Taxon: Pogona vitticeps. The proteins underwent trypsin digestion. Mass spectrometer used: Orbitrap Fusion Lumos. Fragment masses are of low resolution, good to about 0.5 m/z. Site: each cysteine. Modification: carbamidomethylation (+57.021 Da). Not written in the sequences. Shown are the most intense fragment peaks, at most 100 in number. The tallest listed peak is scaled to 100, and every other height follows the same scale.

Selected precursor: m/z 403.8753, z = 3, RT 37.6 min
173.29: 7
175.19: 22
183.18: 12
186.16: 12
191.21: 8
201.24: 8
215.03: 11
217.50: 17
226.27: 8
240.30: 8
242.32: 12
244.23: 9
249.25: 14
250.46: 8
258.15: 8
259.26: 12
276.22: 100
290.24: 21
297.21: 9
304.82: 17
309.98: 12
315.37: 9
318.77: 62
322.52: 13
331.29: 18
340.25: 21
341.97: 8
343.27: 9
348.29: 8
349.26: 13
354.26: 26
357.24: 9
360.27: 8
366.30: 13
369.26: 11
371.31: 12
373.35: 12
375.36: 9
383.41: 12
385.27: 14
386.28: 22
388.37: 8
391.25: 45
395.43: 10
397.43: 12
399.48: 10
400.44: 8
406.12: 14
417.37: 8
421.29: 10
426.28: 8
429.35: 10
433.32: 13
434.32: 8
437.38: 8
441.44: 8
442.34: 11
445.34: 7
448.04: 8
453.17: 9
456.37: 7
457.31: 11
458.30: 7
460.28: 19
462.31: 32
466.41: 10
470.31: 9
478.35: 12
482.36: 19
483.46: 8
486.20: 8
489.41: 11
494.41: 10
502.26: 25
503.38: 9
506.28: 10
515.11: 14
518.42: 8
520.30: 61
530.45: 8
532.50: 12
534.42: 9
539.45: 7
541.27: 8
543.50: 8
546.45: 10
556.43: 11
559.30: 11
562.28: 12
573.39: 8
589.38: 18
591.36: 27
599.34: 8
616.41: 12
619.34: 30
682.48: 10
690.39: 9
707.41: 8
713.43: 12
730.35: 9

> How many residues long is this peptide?
A total of 10 residues.

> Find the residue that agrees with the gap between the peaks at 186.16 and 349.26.
Subtraction gives 163.10, which matches the residue mass of tyrosine (Y) (163.06).

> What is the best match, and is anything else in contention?
GKYIEVEDTR
Estimated probability: 99%
Could also be: none close

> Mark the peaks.
175.19: y1, 186.16: b2, 258.15: y2-H2O, 276.22: y2, 349.26: b3, 391.25: y3, 445.34: b4-NH3, 462.31: b4, 518.42: b9²⁺, 520.30: y4, 573.39: b5-H2O, 591.36: b5, 619.34: y5, 690.39: b6